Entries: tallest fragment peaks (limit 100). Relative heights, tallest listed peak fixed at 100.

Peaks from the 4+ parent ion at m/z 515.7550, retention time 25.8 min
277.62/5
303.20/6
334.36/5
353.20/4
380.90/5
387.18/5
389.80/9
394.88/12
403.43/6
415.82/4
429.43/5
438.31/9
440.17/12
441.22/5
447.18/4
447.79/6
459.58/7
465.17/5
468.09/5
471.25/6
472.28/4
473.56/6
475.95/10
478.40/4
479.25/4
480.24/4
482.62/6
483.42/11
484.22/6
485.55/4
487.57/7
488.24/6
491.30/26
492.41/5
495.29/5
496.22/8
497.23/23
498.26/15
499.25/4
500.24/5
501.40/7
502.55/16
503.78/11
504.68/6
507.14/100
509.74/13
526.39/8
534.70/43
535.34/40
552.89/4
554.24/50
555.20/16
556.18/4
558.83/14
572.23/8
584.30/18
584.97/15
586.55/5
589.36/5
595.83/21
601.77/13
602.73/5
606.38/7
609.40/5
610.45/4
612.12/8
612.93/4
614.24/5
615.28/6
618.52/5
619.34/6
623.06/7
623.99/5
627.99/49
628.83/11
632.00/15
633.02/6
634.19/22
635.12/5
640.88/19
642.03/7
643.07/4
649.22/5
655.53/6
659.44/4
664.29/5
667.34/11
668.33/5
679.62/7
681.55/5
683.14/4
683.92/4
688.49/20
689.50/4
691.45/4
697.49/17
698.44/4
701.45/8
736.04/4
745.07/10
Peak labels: 303.20 = y2; 440.17 = y3; 554.24 = y4; 667.34 = y5; 534.70 = y9²⁺; 627.99 = y11²⁺; 701.45 = y12²⁺; 558.83 = y15³⁺; 387.18 = b3; 572.23 = b5; 640.88 = b12²⁺; 697.49 = b13²⁺; 745.07 = y13²⁺ or b14-H2O²⁺; 441.22 = y3 M+1; 555.20 = y4 M+1; 668.33 = y5 M+1
Leading candidate: PEC[+57.0215]GKSFSVSSNLINHQR (very high)
Elemental formula: C86H138N28O29S
Calculated mass: 2058.9905 Da
Precursor error: +0.2 ppm
Explained intensity: 27%
Bonds covered: 10 of 17
Measured neutral mass: 2058.991 Da
Specificity: one end was not made by the enzyme

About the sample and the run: Conditions of this sample: run type: standard; material: synthetic tryptic peptide pool. Measured on Orbitrap Fusion ETD (CID). MS2 resolution: low (0.5 m/z tolerance). The sample consists of synthetic peptides.